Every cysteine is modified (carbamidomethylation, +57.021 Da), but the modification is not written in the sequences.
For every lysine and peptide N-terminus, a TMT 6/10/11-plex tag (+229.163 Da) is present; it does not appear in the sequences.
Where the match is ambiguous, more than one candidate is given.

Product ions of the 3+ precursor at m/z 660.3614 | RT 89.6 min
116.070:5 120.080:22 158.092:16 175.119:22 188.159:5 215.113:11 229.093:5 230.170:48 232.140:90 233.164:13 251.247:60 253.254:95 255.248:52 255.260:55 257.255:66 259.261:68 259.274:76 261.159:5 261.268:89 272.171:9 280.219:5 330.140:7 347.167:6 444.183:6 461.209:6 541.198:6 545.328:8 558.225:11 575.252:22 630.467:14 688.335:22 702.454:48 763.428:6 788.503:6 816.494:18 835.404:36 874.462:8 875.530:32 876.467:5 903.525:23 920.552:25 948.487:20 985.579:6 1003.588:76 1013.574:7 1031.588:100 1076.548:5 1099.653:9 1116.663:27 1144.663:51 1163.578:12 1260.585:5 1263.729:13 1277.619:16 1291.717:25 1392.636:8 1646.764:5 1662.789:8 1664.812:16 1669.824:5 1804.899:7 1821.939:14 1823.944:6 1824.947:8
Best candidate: KDNSQLFINNN(+0.98)GR [confident]
Modified residues: deamidation on N11 | Formula: C79[13C]8H141N23[15N]2O27 | Monoisotopic mass: 1978.0638 Da | Mass error: -0.7 ppm | Explained intensity: 48% | Bonds covered: 12 of 12 | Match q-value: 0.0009 | Source protein: Ig-like domain-containing protein (MGAL_10B033035, A0A8B6EE65) | Position in protein: 257-269 | Measured neutral mass: 1978.062 Da
Peak assignments: 120.080 = Imm-F, 158.092 = y1-NH3, 175.119 = y1, 215.113 = y2-NH3, 230.170 = whole tag, 232.140 = y2, 330.140 = y3-NH3, 347.167 = y3, 444.183 = y4-NH3, 461.209 = y4, 558.225 = y5-NH3, 575.252 = y5, 688.335 = y6, 702.454 = b2, 788.503 = a3, 816.494 = b3, 835.404 = y7, 874.462 = b11(2+), 875.530 = a4, 903.525 = b4, 948.487 = y8, 1003.588 = a5, 1013.574 = b5-H2O, 1031.588 = b5, 1076.548 = y9, 1144.663 = b6, 1163.578 = y10, 1260.585 = y11-NH3, 1277.619 = y11, 1392.636 = y12

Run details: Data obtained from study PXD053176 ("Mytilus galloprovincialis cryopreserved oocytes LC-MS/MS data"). Sample source (organism): Mytilus galloprovincialis. Sample conditions: material: oocytes; multiplexed conditions: seawater control, DMSO 1.5 M, ethylene glycol 1.5 M, each cryoprotectant with flash freezing or monitored slow freezing; fraction: 5. The proteins underwent trypsin digestion. The measurements were made on LTQ Orbitrap Elite.